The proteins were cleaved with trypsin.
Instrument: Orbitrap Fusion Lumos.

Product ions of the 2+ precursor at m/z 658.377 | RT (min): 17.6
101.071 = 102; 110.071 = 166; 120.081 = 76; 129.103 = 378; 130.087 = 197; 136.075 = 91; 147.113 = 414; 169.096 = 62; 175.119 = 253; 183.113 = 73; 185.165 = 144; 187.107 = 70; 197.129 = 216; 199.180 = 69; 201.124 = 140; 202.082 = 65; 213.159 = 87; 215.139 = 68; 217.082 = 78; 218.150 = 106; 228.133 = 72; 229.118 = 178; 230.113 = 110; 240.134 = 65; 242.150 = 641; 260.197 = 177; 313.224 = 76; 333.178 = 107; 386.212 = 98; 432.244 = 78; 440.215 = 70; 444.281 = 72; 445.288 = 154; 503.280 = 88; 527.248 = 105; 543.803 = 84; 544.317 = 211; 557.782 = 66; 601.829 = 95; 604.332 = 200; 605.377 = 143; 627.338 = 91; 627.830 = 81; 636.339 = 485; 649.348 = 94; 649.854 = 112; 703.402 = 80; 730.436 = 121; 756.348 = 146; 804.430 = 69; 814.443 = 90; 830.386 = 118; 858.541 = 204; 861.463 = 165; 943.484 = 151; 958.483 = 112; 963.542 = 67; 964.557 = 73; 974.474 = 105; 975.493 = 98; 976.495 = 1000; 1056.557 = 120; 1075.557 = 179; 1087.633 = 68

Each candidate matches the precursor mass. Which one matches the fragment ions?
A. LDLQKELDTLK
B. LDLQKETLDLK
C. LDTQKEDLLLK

Chosen: C (LDTQKEDLLLK). Matching b and y ions: 7 for A, 7 for B and 11 for C.

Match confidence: 0.99
Assignments: 101.071 is Q immonium, 129.103 is y1-H2O, 130.087 is y1-NH3, 147.113 is y1, 201.124 is a2, 229.118 is b2, 260.197 is y2, 440.215 is b4-H2O, 544.317 is y9++, 601.829 is y10++, 649.854 is prec-NH3++, 730.436 is y6, 830.386 is b7, 858.541 is y7, 943.484 is b8, 1056.557 is b9, 1087.633 is y9
Probably mixed in: GALVNGTVTAVDAK (2+, m/z 658.36): 218.150 is y2, 242.150 is b3, 333.178 is y3, 432.244 is y4, 503.280 is y5, 604.332 is y6, 703.402 is y7, 861.463 is y9